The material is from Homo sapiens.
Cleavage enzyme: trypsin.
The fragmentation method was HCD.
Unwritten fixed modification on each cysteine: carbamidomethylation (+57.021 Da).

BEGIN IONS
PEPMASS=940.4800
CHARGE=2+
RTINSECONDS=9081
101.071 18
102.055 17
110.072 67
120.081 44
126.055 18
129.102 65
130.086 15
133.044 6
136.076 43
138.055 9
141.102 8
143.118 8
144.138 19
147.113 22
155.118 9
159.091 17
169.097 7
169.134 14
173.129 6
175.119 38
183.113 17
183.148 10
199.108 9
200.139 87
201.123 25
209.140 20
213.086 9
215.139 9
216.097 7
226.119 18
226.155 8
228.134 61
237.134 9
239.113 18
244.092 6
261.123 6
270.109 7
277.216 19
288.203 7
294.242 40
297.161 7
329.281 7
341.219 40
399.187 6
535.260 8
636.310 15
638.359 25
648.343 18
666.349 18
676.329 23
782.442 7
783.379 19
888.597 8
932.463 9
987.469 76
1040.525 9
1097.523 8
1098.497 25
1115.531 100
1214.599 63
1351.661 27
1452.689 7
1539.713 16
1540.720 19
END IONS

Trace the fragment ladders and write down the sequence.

With a charge of 2+, the precursor at m/z 940.4800 amounts to 1878.945 Da as a neutral molecule.

Series: y; read from: C-terminus; start: water plus a proton (19.018):
y1 175.119: +156.101 = R
y2 288.203: +113.084 = L/I
y4 535.260: +247.057 = a mass that would fit C(+57.02) + S
y5 636.310: +101.050 = T
y6 783.379: +147.069 = F
y8 987.469: +204.090 = a mass that would fit F + G
y9 1115.531: +128.062 = Q
y10 1214.599: +99.068 = V
y11 1351.661: +137.062 = H
y12 1452.689: +101.028 = T
y13 1539.713: +87.024 = S
Spacing between the final y ion and MH+: 340.24 = residues not identified by this step

b series, N-terminal residue first, counted from a proton (1.007):
b2 228.134: +227.127 = a mass that would fit A + R, or L/I + N, or Q + V
b3 341.219: +113.085 = L/I
b 666.349: +325.130 = residues not identified by this step

Putting the steps together: [227.127 Da]LSTHVQ[204.090 Da]FT[247.057 Da]LR. This is not a full sequence. I and L are not distinguished.

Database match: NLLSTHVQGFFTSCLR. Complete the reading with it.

227.127 = NL (calculated 227.127)
204.090 = GF (calculated 204.090)
247.057 = SC(+57.02) (calculated 247.063)
Peptide mass: 1878.941 Da (calculated).

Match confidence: 99%
Matched peaks:
101.071 Imm-Q
110.072 Imm-H
120.081 Imm-F
133.044 Imm-C(cam)
173.129 internal-LS-CO
175.119 y(1)
183.113 internal-LS-H2O
200.139 a(2)
201.123 internal-LS
209.140 internal-HV-CO
228.134 b(2)
237.134 internal-HV
239.113 internal-TH
288.203 y(2)
341.219 b(3)
535.260 y(4)
636.310 y(5)
638.359 a(6)
648.343 b(6)-H2O
666.349 b(6)
676.329 y(11)++
783.379 y(6)
987.469 y(8)
1097.523 y(9)-H2O
1098.497 y(9)-NH3
1115.531 y(9)
1214.599 y(10)
1351.661 y(11)
1452.689 y(12)
1539.713 y(13)
1540.720 y(13) iso1